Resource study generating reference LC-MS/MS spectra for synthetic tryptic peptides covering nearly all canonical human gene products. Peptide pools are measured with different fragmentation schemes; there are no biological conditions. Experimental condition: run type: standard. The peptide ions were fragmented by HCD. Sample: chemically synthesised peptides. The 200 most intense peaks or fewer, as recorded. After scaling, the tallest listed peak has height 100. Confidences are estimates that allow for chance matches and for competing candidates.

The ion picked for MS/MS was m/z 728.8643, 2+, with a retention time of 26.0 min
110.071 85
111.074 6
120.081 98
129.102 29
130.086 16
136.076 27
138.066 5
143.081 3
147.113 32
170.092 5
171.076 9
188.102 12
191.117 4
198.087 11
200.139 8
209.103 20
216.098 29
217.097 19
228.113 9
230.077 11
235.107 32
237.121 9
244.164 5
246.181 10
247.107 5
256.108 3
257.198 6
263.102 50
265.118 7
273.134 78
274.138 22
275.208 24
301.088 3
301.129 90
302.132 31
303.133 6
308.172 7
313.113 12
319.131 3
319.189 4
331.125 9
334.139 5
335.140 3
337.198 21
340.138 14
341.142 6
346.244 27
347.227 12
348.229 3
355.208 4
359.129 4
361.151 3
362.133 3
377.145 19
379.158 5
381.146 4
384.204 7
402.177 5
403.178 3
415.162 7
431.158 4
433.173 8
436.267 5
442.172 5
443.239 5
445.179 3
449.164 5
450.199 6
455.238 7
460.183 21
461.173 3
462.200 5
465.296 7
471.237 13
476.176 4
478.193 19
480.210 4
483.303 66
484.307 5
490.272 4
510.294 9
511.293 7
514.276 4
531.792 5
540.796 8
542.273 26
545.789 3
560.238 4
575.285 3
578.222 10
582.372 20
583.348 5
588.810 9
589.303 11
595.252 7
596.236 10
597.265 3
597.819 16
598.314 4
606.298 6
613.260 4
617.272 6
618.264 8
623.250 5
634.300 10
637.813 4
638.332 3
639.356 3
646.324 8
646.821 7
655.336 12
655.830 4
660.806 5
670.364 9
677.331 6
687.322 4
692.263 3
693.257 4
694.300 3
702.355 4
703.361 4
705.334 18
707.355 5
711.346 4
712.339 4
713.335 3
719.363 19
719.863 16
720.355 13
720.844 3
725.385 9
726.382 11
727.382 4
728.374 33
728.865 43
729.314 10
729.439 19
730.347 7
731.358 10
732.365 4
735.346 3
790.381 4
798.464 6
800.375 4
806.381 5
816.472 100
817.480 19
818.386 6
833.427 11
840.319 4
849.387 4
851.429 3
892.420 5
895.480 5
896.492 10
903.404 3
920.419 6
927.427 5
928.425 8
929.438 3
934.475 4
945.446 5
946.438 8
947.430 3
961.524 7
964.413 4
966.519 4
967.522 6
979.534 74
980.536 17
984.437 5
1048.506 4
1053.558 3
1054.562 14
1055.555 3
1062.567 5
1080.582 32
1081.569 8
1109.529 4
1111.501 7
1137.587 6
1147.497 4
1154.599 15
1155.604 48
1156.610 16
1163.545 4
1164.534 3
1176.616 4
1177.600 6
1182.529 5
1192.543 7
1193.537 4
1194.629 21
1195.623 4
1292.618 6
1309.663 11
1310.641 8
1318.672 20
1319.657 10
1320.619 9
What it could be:
1. FDNTYSFVHAKK	0.99
Modifications: none
Elemental formula: C68H97N17O19
Calculated mass: 1455.7147 Da
Error: -0.4 ppm
Matched intensity: 52%
Backbone bonds with an ion: 10 of 11
Peaks accounted for:
816.472,y7
120.081,imm. F
110.071,imm. H
979.534,y8
483.303,y4
263.102,b2
728.865,prec²⁺
1080.582,y9
235.107,a2
147.113,y1
216.098,internal NT
129.102,y1-H2O
136.076,imm. Y
346.244,y3
275.208,y2
1194.629,y10
337.198,internal HAK
460.183,b4-H2O
209.103,internal HA
582.372,y5
817.480,y7 M+1
377.145,b3
478.193,b4
980.536,y8 M+1
130.086,y1-NH3
597.819,y10²⁺
720.355,prec-NH3²⁺
471.237,internal SFVH
313.113,internal DNT-H2O
655.336,y11²⁺
188.102,internal NT-CO
589.303,y10-NH3²⁺
1309.663,y11
198.087,internal NT-H2O
230.077,internal DN
331.125,internal DNT
588.810,y10-H2O²⁺
540.796,y9²⁺
646.324,y11-H2O²⁺
200.139,internal AK
961.524,y8-H2O
384.204,internal FVH
646.821,y11-H2O²⁺ M+1
455.238,internal FVHA
308.172,internal VHA
265.118,internal TY
465.296,y4-H2O
111.074,imm. H M+1
450.199,a4
798.464,y7-H2O
257.198,y2-H2O
1177.600,y10-NH3
247.107,internal TY-H2O
436.267,internal VHAK
531.792,y9-H2O²⁺
623.250,b5-H2O
1182.529,b10
1062.567,y9-H2O
484.307,y4 M+1
379.158,internal NTY
1195.623,y10 M+1
490.272,y8²⁺
1176.616,y10-H2O
361.151,internal NTY-H2O